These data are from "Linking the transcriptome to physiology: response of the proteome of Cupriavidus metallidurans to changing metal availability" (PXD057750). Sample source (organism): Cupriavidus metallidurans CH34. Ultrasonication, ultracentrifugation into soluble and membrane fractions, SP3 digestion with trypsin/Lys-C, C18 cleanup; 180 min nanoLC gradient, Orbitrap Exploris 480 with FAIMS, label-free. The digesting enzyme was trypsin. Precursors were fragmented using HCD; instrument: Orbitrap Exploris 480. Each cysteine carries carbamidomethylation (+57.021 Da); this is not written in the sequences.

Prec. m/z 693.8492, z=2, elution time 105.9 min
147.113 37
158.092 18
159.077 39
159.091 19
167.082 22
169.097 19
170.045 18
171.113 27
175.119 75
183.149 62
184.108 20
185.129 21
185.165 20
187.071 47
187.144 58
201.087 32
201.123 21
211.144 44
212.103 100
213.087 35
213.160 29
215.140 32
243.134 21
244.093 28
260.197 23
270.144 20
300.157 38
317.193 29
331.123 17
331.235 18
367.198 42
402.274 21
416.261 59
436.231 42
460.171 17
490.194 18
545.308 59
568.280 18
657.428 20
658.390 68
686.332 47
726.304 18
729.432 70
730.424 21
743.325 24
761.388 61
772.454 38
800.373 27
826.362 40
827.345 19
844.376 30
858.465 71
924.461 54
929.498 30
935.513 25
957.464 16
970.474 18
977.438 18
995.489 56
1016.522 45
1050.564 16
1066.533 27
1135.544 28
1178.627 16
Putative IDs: {"(pyro)-QEPNYDAALAALK": "high"}
Elemental formula: C62H95N15O21; Theoretical neutral mass: 1385.6827 Da; Error: +0.8 ppm; Explained intensity: 10%; Cleavages seen: 7 of 12; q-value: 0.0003; From protein: Thiol peroxidase (tpx, Q1LIT6); Observed mass: 1385.684 Da; Residues the ladder does not order: Q1-N4, A7-L9
Ion assignments: y1+ at 147.11, a2+ at 213.09, y2+ at 260.20, y3+ at 331.24, y4+ at 402.27, y7+ at 657.43, y8+ at 772.45, y9+ at 935.51